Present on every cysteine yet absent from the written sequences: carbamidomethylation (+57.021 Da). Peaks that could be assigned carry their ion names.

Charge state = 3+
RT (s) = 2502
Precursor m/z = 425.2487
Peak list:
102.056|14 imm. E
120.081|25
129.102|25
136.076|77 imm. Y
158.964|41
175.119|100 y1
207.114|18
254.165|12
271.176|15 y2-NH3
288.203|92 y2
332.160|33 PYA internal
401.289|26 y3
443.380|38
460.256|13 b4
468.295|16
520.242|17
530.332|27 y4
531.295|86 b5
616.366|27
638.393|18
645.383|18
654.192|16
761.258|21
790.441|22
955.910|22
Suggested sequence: KPYAAVNEILR - confident, 99%
PTMs: none
Elemental formula: C58H96N16O16
Matched intensity: 59%
Bond coverage: 6 of 10
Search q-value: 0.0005
Protein: Glutaconate CoA-transferase subunit A (HMPREF9195_01431, A0AA87NU66)
Residues: 31-41
Neutral mass: 1272.724 Da
Residues the ladder does not order: K1-A4, V6-N7

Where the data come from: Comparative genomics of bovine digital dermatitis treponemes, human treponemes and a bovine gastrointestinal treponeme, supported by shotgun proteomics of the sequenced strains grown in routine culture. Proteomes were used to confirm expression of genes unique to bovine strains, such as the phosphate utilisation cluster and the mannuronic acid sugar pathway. Proteolysis was carried out with trypsin. The peptides were measured on Q Exactive.